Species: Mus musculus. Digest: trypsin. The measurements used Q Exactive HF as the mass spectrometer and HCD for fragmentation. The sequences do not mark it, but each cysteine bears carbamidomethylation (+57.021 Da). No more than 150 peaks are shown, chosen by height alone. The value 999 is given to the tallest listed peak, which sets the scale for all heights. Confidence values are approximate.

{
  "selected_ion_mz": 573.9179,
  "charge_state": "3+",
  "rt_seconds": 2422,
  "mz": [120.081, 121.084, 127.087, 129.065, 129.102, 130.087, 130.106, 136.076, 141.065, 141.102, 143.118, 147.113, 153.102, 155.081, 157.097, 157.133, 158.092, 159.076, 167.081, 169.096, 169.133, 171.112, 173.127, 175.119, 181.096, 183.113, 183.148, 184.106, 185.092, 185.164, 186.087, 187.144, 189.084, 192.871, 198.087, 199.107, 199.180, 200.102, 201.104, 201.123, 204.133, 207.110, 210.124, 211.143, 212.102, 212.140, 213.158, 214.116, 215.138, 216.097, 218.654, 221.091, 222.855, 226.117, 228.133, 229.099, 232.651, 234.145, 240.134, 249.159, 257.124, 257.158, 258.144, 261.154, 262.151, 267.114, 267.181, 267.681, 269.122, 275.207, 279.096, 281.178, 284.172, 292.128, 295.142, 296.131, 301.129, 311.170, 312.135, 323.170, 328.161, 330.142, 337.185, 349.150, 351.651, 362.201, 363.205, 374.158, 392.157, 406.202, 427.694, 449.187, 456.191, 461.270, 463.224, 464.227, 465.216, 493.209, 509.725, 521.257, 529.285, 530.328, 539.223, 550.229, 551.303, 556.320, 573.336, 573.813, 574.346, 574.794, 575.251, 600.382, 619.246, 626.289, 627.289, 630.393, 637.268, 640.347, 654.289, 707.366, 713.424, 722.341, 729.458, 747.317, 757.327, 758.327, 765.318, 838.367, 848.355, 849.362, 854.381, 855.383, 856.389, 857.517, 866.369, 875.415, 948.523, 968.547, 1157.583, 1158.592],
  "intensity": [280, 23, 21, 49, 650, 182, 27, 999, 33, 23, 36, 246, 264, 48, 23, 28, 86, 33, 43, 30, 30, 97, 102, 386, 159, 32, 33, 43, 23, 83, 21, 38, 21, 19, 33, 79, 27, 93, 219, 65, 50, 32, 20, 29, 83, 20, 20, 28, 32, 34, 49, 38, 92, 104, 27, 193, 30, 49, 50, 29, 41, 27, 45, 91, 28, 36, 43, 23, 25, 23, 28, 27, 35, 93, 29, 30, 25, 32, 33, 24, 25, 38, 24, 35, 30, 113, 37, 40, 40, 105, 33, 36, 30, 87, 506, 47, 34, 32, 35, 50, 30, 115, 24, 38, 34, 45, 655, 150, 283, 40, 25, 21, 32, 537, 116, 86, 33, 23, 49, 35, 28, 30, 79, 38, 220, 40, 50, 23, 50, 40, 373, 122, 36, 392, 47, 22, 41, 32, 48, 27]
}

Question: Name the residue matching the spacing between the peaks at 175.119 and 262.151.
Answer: gap=87.032; residue=serine (S); residue mass=87.032

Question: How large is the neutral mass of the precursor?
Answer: In daltons, 1718.732, from (m/z − 1.00728) × 3.

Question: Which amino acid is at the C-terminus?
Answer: Arginine (R).

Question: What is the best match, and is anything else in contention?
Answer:
1. TPMYGSQTPMYGSGSR - very strong

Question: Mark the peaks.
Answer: imm(Y) 136.08, y6 626.29, y5 463.22, y1 175.12, y8 854.38, y7 757.33, int PM-28 201.10, int PM 229.10, b2-18 181.10, y8 M+1 855.38, y6 M+1 627.29, y4 406.20, a2 171.11, y1-17 158.09, b2 199.11, b7 765.32, b8-18 848.36, b8 866.37, y5 M+1 464.23, b8-18 M+1 849.36, y7 M+1 758.33, int YG 221.09, b5 550.23, b7-18 747.32, b3 330.14, int PMYG 449.19, y8 M+2 856.39, int SQ 216.10, a4 465.22, b6 637.27, int SQ-18 198.09, b3-18 312.14, y8(2+) 427.69, b4 493.21, b6-18 619.25, y2 262.15

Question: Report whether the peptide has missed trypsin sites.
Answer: Missed cleavages: none.

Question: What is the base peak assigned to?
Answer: The peak at m/z 136.076 belongs to imm(Y), i.e. the immonium ion of tyrosine.